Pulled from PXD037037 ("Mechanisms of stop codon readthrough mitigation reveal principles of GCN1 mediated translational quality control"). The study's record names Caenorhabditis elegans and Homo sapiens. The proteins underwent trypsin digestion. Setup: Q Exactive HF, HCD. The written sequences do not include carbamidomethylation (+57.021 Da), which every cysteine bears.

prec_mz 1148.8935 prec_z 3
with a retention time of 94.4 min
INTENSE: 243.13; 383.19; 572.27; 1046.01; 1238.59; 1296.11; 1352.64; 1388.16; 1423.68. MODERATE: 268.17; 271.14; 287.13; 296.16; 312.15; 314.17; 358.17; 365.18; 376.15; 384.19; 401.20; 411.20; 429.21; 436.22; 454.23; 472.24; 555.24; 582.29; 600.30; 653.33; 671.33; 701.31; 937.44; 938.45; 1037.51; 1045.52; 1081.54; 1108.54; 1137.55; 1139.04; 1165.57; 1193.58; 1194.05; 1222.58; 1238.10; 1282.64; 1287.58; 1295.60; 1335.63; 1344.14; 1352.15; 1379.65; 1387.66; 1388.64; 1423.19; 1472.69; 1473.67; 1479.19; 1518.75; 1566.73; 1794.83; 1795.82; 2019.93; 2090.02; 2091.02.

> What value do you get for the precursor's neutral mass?
Take the m/z, subtract 1.00728, multiply what remains by 3, and you get 3443.659 Da.

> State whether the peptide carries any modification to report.
No reportable modification.

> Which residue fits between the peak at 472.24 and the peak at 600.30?
A difference of 128.06 is observed; it matches glutamine (Q), residue mass 128.06.

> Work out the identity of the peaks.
[(376.15, "y3+"), (572.27, "y5+"), (701.31, "y6+"), (937.44, "y8+"), (1335.63, "y12+"), (1472.69, "y13+"), (1794.83, "y16+"), (2090.02, "y19+"), (1045.52, "y19++"), (1238.10, "y23++"), (1295.60, "y24++"), (1352.15, "y25++"), (1387.66, "y26++"), (1423.19, "y27++"), (243.13, "b2+"), (314.17, "b3+"), (401.20, "b4+"), (472.24, "b5+"), (600.30, "b6+"), (671.33, "b7+"), (555.24, "y5-NH3+"), (938.45, "y17-H2O++"), (1193.58, "y22-H2O++"), (1194.05, "y22-NH3++"), (296.16, "b3-H2O+"), (383.19, "b4-H2O+"), (454.23, "b5-H2O+"), (582.29, "b6-H2O+"), (653.33, "b7-H2O+"), (268.17, "int(APV)"), (271.14, "int(AQA)"), (287.13, "int(SAQ)"), (312.15, "int(PVD)"), (358.17, "int(ASAQ)"), (1046.01, "y19++ isotope"), (1238.59, "y23++ isotope"), (1296.11, "y24++ isotope"), (1352.64, "y25++ isotope"), (1388.16, "y26++ isotope"), (1795.82, "y16+ isotope"), (2091.02, "y19+ isotope")]

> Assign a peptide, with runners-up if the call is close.
ELASAQAALDAENAPVVNAHHAQAQHVEPVDNQ
Assignment confidence: 0.99

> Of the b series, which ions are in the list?
b2, b3, b4, b5, b6 and b7.

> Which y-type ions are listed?
y3, y5, y6, y8, y12, y13, y16, y19, y23, y24, y25, y26 and y27.

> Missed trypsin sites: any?
None.